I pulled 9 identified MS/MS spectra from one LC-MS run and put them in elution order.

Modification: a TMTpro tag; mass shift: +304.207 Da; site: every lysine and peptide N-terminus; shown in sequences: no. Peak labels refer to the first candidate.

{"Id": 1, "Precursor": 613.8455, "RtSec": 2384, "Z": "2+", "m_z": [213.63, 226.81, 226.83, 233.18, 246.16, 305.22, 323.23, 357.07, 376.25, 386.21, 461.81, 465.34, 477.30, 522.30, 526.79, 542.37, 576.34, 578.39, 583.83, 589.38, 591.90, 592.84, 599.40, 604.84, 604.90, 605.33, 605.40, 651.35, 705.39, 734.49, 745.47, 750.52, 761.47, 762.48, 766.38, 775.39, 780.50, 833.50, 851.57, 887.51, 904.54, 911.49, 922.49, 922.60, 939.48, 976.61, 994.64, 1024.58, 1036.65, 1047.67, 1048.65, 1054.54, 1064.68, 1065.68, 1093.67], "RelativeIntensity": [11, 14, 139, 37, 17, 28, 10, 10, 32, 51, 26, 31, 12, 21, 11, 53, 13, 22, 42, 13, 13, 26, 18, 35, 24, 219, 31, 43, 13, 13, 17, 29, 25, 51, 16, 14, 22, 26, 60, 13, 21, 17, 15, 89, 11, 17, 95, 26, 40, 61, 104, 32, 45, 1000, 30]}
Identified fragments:
mz,ion
522.30,y4
651.35,y5 +E
766.38,y6 +D
576.34,b2 +RD
705.39,b3 +E
939.48,b5 +SF
526.79,b6^2 +I
775.39,b4-NH3
911.49,a5
604.84,prec-H2O^2
605.33,prec-NH3^2
305.22,cleaved tag
Leading candidate: RDESFIR, strong, 90%
Calculated monoisotopic mass: 1225.6740 Da; Intensity explained: 15%; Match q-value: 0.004; Neutral mass: 1225.676 Da

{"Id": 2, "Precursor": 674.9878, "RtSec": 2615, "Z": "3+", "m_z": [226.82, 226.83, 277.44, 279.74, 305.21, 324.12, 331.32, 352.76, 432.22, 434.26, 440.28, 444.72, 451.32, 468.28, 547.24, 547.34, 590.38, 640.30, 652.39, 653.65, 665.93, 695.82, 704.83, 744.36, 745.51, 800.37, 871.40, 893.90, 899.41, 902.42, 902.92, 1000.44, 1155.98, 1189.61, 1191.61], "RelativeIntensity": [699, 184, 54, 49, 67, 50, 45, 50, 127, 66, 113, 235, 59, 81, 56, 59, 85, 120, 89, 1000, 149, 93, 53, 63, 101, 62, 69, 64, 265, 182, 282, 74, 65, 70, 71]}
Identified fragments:
mz,ion
432.22,y3 +QER
547.24,y4 +D
444.72,y8^2
640.30,y11^2 +YVE
704.83,y12^2 +E
468.28,b1 +Y
744.36,b3 +M[+15.9949]E
800.37,y7-NH3
871.40,y8-NH3
1000.44,y9-NH3
695.82,y12-H2O^2
440.28,a1
653.65,prec-CH4SO^3
305.21,cleaved tag
Leading candidate: YM[+15.9949]EYVEAGGRDQER, strong, 90%
Calculated monoisotopic mass: 2021.9437 Da; Intensity explained: 45%; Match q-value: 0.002; Neutral mass: 2021.942 Da

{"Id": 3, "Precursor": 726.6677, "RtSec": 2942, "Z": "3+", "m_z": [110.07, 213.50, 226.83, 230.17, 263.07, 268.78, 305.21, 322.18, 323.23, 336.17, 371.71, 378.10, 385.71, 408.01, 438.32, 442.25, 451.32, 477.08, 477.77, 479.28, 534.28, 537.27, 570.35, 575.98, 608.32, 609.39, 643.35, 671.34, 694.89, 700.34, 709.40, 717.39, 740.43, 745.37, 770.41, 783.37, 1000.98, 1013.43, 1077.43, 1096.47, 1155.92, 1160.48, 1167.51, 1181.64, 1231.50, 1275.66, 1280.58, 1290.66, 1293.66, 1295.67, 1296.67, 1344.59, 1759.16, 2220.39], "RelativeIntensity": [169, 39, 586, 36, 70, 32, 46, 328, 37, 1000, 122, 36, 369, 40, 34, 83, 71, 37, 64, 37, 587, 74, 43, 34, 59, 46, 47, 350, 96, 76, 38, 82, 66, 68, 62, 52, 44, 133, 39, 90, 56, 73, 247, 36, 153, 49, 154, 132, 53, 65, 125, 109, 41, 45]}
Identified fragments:
mz,ion
537.27,y5
700.34,y6 +Y
1077.43,y9 +DDM[+15.9949]
534.28,b3 +GGD
671.34,b4 +H
336.17,b4^2
770.41,b5 +V
385.71,b5^2
442.25,b6^2 +I
477.77,b7^2 +A
1013.43,y9-CH4SO
1231.50,y11-CH4SO
1344.59,y12-CH4SO
643.35,a4
263.07,internal-M[+15.9949]D
378.10,internal-M[+15.9949]DD
110.07,imm. H
305.21,cleaved tag
Leading candidate: GGDHVIAM[+15.9949]DDM[+15.9949]YGGTFR, very strong, 99%
Calculated monoisotopic mass: 2176.9842 Da; Intensity explained: 52%; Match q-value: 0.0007; Neutral mass: 2176.981 Da

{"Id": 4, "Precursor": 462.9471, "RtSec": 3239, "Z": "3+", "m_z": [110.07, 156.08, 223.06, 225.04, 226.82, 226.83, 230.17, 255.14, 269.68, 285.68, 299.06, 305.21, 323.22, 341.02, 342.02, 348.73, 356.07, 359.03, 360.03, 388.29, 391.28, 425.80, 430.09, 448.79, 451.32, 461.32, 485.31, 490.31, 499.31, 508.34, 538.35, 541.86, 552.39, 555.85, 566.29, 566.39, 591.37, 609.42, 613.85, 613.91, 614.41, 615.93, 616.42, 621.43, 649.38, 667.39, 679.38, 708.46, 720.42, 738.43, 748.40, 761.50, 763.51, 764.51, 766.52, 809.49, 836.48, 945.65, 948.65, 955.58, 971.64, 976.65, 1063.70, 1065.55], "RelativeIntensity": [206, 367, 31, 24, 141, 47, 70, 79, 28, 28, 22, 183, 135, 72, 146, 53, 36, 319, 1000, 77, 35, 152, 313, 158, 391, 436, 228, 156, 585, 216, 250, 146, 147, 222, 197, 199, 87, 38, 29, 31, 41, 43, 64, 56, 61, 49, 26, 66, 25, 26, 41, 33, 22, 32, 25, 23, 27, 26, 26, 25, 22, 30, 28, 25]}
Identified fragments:
mz,ion
451.32,y1 +K
508.34,y2 +G
621.43,y3 +I
708.46,y4 +S
566.29,b2 +M[+15.9949]N
679.38,b3 +L
748.40,b4-H2O
305.21,cleaved tag
Leading candidate: M[+15.9949]NLSIGK, strong, 90%
Calculated monoisotopic mass: 1385.8198 Da; Intensity explained: 15%; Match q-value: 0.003; Neutral mass: 1385.819 Da

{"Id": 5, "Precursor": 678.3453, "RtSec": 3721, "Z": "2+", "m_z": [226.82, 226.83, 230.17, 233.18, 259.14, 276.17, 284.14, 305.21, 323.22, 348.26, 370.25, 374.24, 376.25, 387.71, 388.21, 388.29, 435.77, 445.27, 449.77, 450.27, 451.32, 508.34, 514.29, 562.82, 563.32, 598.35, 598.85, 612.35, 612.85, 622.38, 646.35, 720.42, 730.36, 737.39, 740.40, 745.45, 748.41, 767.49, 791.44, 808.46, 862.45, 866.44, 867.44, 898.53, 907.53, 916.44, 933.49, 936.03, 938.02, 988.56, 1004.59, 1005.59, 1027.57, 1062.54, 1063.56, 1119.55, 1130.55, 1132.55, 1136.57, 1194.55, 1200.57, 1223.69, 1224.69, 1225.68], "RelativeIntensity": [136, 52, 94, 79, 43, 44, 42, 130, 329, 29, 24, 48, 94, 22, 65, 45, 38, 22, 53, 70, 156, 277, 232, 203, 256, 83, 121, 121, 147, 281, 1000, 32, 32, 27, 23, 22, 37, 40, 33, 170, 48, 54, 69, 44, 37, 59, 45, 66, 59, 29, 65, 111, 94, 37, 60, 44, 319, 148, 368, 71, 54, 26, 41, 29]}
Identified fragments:
mz,ion
276.17,y2 +TR
376.25,b1 +A
748.41,b3 +WW
862.45,b4 +N
933.49,b5 +A
259.14,y2-NH3
730.36,y6-CH4SO
916.44,y7-CH4SO
348.26,a1
720.42,a3
646.35,prec-CH4SO^2
305.21,cleaved tag
Leading candidate: AWWNAM[+15.9949]TR, strong, 90%
Calculated monoisotopic mass: 1354.6777 Da; Intensity explained: 24%; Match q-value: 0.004; Neutral mass: 1354.676 Da

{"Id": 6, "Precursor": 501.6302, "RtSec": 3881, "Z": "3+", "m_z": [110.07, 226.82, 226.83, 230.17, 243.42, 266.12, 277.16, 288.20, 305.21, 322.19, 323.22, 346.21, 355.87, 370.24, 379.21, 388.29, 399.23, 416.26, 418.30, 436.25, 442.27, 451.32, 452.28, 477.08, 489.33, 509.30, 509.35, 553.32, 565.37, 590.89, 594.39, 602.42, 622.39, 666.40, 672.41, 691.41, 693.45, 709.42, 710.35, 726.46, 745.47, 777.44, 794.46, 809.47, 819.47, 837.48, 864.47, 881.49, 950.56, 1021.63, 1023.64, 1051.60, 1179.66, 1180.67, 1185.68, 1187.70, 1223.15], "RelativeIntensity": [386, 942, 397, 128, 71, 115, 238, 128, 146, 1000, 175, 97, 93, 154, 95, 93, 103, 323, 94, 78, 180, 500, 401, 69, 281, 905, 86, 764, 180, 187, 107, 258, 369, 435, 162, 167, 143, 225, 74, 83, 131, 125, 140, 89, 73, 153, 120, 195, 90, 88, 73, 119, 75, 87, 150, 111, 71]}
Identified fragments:
mz,ion
288.20,y2 +LR
416.26,y3 +Q
553.32,y4 +H
277.16,y4^2
666.40,y5 +L
794.46,y6 +Q
881.49,y7 +S
1051.60,y9 +GL
452.28,b1 +F
509.30,b2 +G
622.39,b3 +L
709.42,b4 +S
837.48,b5 +Q
950.56,b6 +L
399.23,y3-NH3
777.44,y6-NH3
864.47,y7-NH3
691.41,b4-H2O
819.47,b5-H2O
594.39,a3
266.12,internal-HQ
379.21,internal-QLH
110.07,imm. H
305.21,cleaved tag
Leading candidate: FGLSQLHQLR, very strong, 99%
Calculated monoisotopic mass: 1501.8690 Da; Intensity explained: 48%; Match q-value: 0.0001; Neutral mass: 1501.869 Da

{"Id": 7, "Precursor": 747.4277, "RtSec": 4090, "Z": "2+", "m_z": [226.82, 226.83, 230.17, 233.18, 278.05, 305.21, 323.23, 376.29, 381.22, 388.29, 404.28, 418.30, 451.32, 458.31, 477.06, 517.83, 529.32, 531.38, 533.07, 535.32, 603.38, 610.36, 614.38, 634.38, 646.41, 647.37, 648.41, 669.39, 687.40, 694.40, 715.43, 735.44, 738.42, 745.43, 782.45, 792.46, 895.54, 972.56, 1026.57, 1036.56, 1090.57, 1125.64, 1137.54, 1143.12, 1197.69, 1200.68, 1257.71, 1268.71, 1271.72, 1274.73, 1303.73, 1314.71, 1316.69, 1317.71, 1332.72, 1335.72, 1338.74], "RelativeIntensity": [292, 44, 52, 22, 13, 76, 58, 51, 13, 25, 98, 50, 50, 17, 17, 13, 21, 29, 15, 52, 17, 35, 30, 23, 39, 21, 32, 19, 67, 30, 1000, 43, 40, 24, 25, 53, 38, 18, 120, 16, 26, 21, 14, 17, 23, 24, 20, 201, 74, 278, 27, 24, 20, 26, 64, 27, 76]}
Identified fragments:
mz,ion
458.31,y4
1090.57,y10
404.28,b1 +V
535.32,b2 +M
648.41,b3 +L
735.44,b4 +S
792.46,b5 +G
895.54,y9-CH4SO
1026.57,y10-CH4SO
972.56,b7-CH4SO
376.29,a1
715.43,prec-CH4SO^2
738.42,prec-H2O^2
305.21,cleaved tag
Leading candidate: VMLSGPM[+15.9949]IVAR, strong, 90%
Calculated monoisotopic mass: 1492.8430 Da; Intensity explained: 45%; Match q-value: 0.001; Neutral mass: 1492.841 Da

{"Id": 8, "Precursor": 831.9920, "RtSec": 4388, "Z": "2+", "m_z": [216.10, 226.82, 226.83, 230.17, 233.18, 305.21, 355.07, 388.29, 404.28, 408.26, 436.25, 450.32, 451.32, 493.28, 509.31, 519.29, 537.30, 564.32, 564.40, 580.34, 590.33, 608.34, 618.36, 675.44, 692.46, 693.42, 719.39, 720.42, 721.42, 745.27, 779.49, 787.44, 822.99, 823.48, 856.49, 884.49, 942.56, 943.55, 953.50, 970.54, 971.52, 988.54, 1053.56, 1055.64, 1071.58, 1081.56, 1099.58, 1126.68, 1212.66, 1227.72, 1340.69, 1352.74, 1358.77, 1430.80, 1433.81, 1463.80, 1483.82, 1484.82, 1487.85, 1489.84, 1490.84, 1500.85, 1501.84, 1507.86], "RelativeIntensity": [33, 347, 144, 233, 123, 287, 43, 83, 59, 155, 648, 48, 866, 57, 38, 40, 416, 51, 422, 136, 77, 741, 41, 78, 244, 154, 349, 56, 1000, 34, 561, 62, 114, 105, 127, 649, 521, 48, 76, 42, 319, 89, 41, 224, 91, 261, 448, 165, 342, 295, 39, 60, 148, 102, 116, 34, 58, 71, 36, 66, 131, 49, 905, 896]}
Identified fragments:
mz,ion
451.32,y1 +K
564.40,y2 +I
692.46,y3 +Q
779.49,y4 +S
942.56,y5 +Y
1055.64,y6 +L
1126.68,y7 +A
1227.72,y8 +T
436.25,b1 +M
537.30,b2 +T
608.34,b3 +A
721.42,b4 +L
884.49,b5 +Y
971.52,b6 +S
1099.58,b7 +Q
1212.66,b8 +I
675.44,y3-NH3
519.29,b2-H2O
590.33,b3-H2O
953.50,b6-H2O
1081.56,b7-H2O
408.26,a1
509.31,a2
580.34,a3
693.42,a4
856.49,a5
1071.58,a7
822.99,prec-H2O^2
823.48,prec-NH3^2
216.10,internal-SQ
305.21,cleaved tag
Leading candidate: MTALYSQIK, very strong, 99%
Calculated monoisotopic mass: 1661.9672 Da; Intensity explained: 67%; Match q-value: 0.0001; Neutral mass: 1661.969 Da

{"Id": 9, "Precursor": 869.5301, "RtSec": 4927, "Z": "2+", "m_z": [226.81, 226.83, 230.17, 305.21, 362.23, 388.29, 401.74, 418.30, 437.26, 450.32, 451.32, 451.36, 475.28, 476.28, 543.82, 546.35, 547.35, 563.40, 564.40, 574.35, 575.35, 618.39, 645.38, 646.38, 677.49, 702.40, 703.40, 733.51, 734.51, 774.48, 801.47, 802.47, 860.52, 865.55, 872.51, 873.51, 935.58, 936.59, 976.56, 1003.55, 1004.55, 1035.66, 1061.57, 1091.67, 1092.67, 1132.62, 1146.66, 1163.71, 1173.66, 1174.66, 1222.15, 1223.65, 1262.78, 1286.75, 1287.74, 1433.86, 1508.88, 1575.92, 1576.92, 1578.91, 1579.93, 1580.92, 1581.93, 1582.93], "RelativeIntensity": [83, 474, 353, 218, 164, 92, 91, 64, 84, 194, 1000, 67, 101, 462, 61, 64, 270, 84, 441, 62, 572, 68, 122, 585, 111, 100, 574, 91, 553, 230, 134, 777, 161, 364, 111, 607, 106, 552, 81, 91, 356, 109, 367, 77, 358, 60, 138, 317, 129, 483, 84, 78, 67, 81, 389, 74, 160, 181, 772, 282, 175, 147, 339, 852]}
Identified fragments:
mz,ion
451.32,y1 +K
564.40,y2 +I
677.49,y3 +L
734.51,y4 +G
865.55,y5 +M
936.59,y6 +A
1035.66,y7 +V
1092.67,y8 +G
1163.71,y9 +A
1262.78,y10 +V
362.23,b1 +G
476.28,b2 +N
575.35,b3 +V
646.38,b4 +A
703.40,b5 +G
802.47,b6 +V
873.51,b7 +A
1004.55,b8 +M
1061.57,b9 +G
1174.66,b10 +L
1287.74,b11 +I
547.35,a3
618.39,a4
774.48,a6
976.56,a8
1146.66,a10
860.52,prec-H2O^2
305.21,cleaved tag
Leading candidate: GNVAGVAMGLIK, very strong, 99%
Calculated monoisotopic mass: 1737.0468 Da; Intensity explained: 63%; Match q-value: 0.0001; Neutral mass: 1737.046 Da

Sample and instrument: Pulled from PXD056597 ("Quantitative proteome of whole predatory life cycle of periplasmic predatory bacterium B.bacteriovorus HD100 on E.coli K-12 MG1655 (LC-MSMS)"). Organism(s): Bdellovibrio bacteriovorus HD100. Digestion: trypsin. The data come from Orbitrap Fusion Lumos.